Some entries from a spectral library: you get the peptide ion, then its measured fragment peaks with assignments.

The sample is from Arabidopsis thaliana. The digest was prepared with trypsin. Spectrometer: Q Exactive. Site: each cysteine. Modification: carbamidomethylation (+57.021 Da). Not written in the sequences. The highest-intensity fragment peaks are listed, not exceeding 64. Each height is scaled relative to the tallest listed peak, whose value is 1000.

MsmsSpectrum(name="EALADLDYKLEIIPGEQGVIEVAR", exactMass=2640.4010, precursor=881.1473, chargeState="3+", peak_list={
    120.082: 60,
    129.103: 209,
    136.077: (35, "imm. Y"),
    155.082: (83, "int PG"),
    173.093: (45, "a(2)"),
    175.120: (68, "y(1)"),
    183.150: (49, "int IP-CO"),
    201.088: (112, "b(2)"),
    211.145: (43, "int IP"),
    242.188: (47, "int KL"),
    243.135: (47, "int LE"),
    284.125: (97, "int PGE"),
    286.143: 32,
    296.162: (56, "b(3)-H2O"),
    300.157: (65, "int LAD"),
    314.173: (53, "b(3)"),
    345.226: (63, "y(3)"),
    371.232: (78, "int KLE"),
    412.183: (68, "int PGEQ"),
    449.206: 39,
    474.270: (77, "y(4)"),
    482.226: (64, "b(5)-H2O"),
    484.318: (46, "int KLEI"),
    534.296: (78, "int YKLE"),
    562.293: 71,
    568.273: (39, "int PGEQGV"),
    569.305: (42, "y(11)-NH3++"),
    577.815: (437, "y(11)++"),
    587.355: (139, "y(5)"),
    595.309: (42, "b(6)-H2O"),
    597.402: 50,
    619.392: 40,
    647.380: 100,
    686.428: (43, "y(6)"),
    710.340: (32, "b(7)-H2O"),
    728.350: (36, "b(7)"),
    743.445: (227, "y(7)"),
    762.406: 65,
    806.449: 71,
    854.485: (42, "y(8)-NH3"),
    871.504: (152, "y(8)"),
    872.519: 59,
    875.491: 52,
    891.416: (50, "b(8)"),
    905.513: 35,
    1000.544: (58, "y(9)"),
    1057.567: (175, "y(10)"),
    1061.557: 52,
    1114.585: (50, "b(10)-H2O"),
    1115.650: 336,
    1132.595: (67, "b(10)"),
    1134.512: 59,
    1137.606: (36, "y(11)-NH3"),
    1154.622: (1000, "y(11)"),
    1174.641: 39,
    1228.743: 47,
    1243.632: (47, "b(11)-H2O"),
    1261.639: (169, "b(11)"),
    1267.708: (53, "y(12)"),
    1365.658: 48,
    1374.726: (125, "b(12)"),
    1391.812: 39,
    1487.811: (41, "b(13)"),
    1520.837: 58
})
Assignment confidence: 0.99

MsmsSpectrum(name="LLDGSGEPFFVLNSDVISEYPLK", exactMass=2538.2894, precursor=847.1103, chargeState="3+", peak_list={
    120.082: (1000, "imm. F"),
    129.103: (252, "y(1)-H2O"),
    130.087: (149, "y(1)-NH3"),
    136.077: (294, "imm. Y"),
    147.114: (320, "y(1)"),
    175.120: 95,
    183.150: (250, "int PL-CO"),
    185.166: 104,
    199.182: (332, "a(2)"),
    201.123: (100, "int IS"),
    202.083: (124, "int NS"),
    211.145: (217, "int PL"),
    215.141: 365,
    217.136: (101, "int PF-CO"),
    226.120: 107,
    227.176: (196, "b(2)"),
    228.136: (146, "int LN"),
    243.134: 290,
    245.129: (173, "int PF"),
    260.198: (110, "y(2)"),
    300.157: 208,
    317.109: (106, "int NSD"),
    339.241: (172, "y(3)-H2O"),
    357.251: (781, "y(3)"),
    359.193: 92,
    392.199: (220, "int PFF"),
    419.232: 111,
    430.193: (97, "int LNSD"),
    491.269: (146, "int PFFV"),
    520.317: (462, "y(4)"),
    559.240: 86,
    604.346: 86,
    649.363: (109, "y(5)"),
    654.316: (118, "b(7)-H2O"),
    672.328: (245, "b(7)"),
    689.377: (318, "y(12)++"),
    729.359: 93,
    730.386: (101, "y(13)-NH3++"),
    736.390: (579, "y(6)"),
    849.477: (564, "y(7)"),
    916.447: (297, "b(9)"),
    948.548: (213, "y(8)"),
    971.532: 98,
    974.535: 244,
    988.526: 295,
    989.498: 92,
    1045.511: (111, "b(10)-H2O"),
    1046.546: (142, "y(9)-NH3"),
    1049.502: 88,
    1063.536: 438,
    1121.602: 220,
    1148.604: 105,
    1150.606: (267, "y(10)"),
    1158.635: 137,
    1162.592: (217, "b(11)"),
    1234.694: 111,
    1247.629: (144, "y(11)-NH3"),
    1248.614: 89,
    1264.649: (391, "y(11)"),
    1321.680: 114,
    1329.733: 272,
    1360.710: (118, "y(12)-NH3"),
    1371.737: 89,
    1377.738: (170, "y(12)")
})
Assignment confidence: 0.99

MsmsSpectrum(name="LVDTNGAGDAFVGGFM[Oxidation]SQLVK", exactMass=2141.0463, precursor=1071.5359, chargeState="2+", peak_list={
    120.082: (151, "imm. F"),
    129.103: (169, "y(1)-H2O"),
    130.087: (59, "y(1)-NH3"),
    136.077: 58,
    138.055: 39,
    141.103: 34,
    147.114: (164, "y(1)"),
    175.120: 128,
    185.166: (272, "a(2)"),
    197.128: 38,
    204.087: 45,
    212.105: 40,
    213.160: (179, "b(2)"),
    216.099: (65, "int TN"),
    217.084: (61, "int DT"),
    246.183: (74, "y(2)"),
    283.142: 35,
    313.115: 47,
    328.189: (68, "b(3)"),
    388.149: (71, "int DTNG"),
    400.199: 72,
    429.240: (50, "b(4)"),
    442.164: 56,
    459.186: 44,
    479.268: 41,
    487.327: (42, "y(4)"),
    499.184: 38,
    574.363: (171, "y(5)"),
    583.275: (64, "b(6)-NH3"),
    600.298: (47, "b(6)"),
    654.311: (52, "b(7)-NH3"),
    685.250: 42,
    690.424: 71,
    702.277: 47,
    707.366: 44,
    772.402: 39,
    836.391: 73,
    918.512: (413, "y(9)-CH4SO"),
    925.478: (70, "y(8)"),
    944.394: 43,
    982.508: (723, "y(9)"),
    1017.576: (174, "y(10)-CH4SO"),
    1021.537: 1000,
    1054.516: 60,
    1061.470: 46,
    1081.576: (288, "y(10)"),
    1083.556: 61,
    1164.645: (128, "y(11)-CH4SO"),
    1228.646: (268, "y(11)"),
    1230.613: 51,
    1235.670: 132,
    1299.679: (201, "y(12)"),
    1407.729: (237, "y(14)-CH4SO"),
    1414.732: (54, "y(13)"),
    1415.739: (64, "y(13) M+1"),
    1471.736: (296, "y(14)"),
    1478.756: 62,
    1535.780: 55,
    1599.767: (124, "y(16)"),
    1600.807: 100,
    1713.828: (47, "y(17)"),
    1740.930: 44,
    1741.903: 153
})
Assignment confidence: 0.99

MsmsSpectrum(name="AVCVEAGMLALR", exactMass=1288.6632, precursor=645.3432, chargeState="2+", peak_list={
    120.082: 119,
    129.103: 93,
    133.044: (406, "imm. C(cam)"),
    136.077: 51,
    141.103: 23,
    143.119: (292, "a(2)"),
    147.114: 53,
    155.082: 16,
    157.134: (132, "int LA-CO"),
    169.098: 54,
    171.114: (133, "b(2)"),
    173.130: 43,
    175.120: (135, "y(1)"),
    183.151: 18,
    185.130: (49, "int LA"),
    201.089: (21, "int EA"),
    201.125: (37, "int VE-CO"),
    204.137: 14,
    211.145: 14,
    229.120: (14, "int VE"),
    232.113: (455, "int VC-CO"),
    232.138: 18,
    240.137: 148,
    255.147: 18,
    258.110: (22, "int EAG"),
    260.108: (185, "int VC"),
    271.179: (14, "y(2)-NH3"),
    272.174: 45,
    288.205: (45, "y(2)"),
    303.150: (35, "a(3)"),
    311.658: 14,
    331.145: (317, "b(3)"),
    339.205: 58,
    342.214: (17, "y(3)-NH3"),
    359.243: (60, "y(3)"),
    389.150: (115, "int CVE"),
    460.188: (23, "int CVEA"),
    472.326: (62, "y(4)"),
    476.265: 156,
    591.293: 72,
    603.366: (56, "y(5)"),
    614.816: 14,
    618.330: 15,
    660.391: (396, "y(6)"),
    689.857: 14,
    704.377: 70,
    731.428: (510, "y(7)"),
    747.376: 15,
    758.434: 15,
    774.426: 39,
    782.422: 20,
    802.441: 18,
    817.458: 68,
    842.462: (66, "y(8)-H2O"),
    843.448: (54, "y(8)-NH3"),
    860.471: (1000, "y(8)"),
    867.414: 36,
    873.500: 13,
    959.540: (396, "y(9)"),
    961.535: 53,
    964.529: 71,
    1002.544: 13,
    1102.535: (14, "y(10)-NH3"),
    1119.571: (300, "y(10)")
})
Assignment confidence: 0.99

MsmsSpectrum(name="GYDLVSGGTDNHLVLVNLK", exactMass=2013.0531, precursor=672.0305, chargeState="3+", peak_list={
    120.082: 356,
    129.103: (273, "y(1)-H2O"),
    130.087: (118, "y(1)-NH3"),
    136.076: (702, "imm. Y"),
    147.113: (360, "y(1)"),
    157.133: 186,
    175.120: 101,
    185.129: 270,
    185.166: (72, "int LV-CO"),
    193.098: (651, "a(2)"),
    199.182: 275,
    201.124: (276, "int DL-CO"),
    213.161: (73, "int LV"),
    221.094: (517, "b(2)"),
    227.176: 78,
    229.119: (219, "int DL"),
    260.198: (204, "y(2)"),
    297.822: 63,
    314.172: 76,
    336.121: (1000, "b(3)"),
    357.214: (91, "y(3)-NH3"),
    374.240: (242, "y(3)"),
    449.207: (113, "b(4)"),
    473.312: (111, "y(4)"),
    492.284: 72,
    493.281: 80,
    586.400: (129, "y(5)"),
    660.339: 68,
    661.878: (79, "y(12)++"),
    685.463: (92, "y(6)"),
    690.378: (100, "y(13)++"),
    690.890: 85,
    724.895: (84, "y(14)-H2O++"),
    725.400: (88, "y(14)-NH3++"),
    733.902: (469, "y(14)++"),
    754.350: 75,
    767.342: 91,
    768.344: 124,
    782.341: 71,
    783.443: (112, "y(15)++"),
    783.947: (123, "y(15)++ M+1"),
    798.546: (112, "y(7)"),
    881.422: 422,
    935.590: (74, "y(8)"),
    994.506: 116,
    1028.510: 124,
    1093.557: 103,
    1157.527: 91
})
Assignment confidence: 0.99